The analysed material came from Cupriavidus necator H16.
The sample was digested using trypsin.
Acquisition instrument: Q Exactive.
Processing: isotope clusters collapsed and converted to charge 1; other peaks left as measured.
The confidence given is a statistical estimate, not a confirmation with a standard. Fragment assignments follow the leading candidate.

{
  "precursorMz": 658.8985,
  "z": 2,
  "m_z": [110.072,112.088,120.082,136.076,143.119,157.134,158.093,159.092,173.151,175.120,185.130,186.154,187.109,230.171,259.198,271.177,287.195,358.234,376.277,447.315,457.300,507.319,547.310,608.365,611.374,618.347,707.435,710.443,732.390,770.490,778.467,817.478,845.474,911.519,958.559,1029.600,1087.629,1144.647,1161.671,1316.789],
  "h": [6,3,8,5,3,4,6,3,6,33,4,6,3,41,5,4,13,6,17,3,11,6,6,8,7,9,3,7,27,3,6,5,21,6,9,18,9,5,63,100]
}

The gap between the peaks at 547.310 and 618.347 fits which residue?
The spacing of 71.037 matches alanine (A), whose residue mass is 71.037.

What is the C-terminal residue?
R, that is, arginine.

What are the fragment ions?
y1 +R 175.12; y7 770.49; b1 +(tmt)-G 287.20; b3 +PY 547.31; b4 +A 618.35; b5 +N 732.39; b6 +L 845.47; b7 +I 958.56; b8 +A 1029.60; y1-NH3 158.09; y2-NH3 271.18; a1 259.20; a6 817.48; parent 1316.79; imm. R-NH3 112.09; imm. Y 136.08; tag ion 230.17

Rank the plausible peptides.
(tmt)-GPYANLIAIR - 99%

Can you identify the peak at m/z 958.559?
Ion b7 is the peak at m/z 958.559: the first 7 residues (GPYANLI), charge 1+.

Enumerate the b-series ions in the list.
b1, b3, b4, b5, b6, b7 and b8.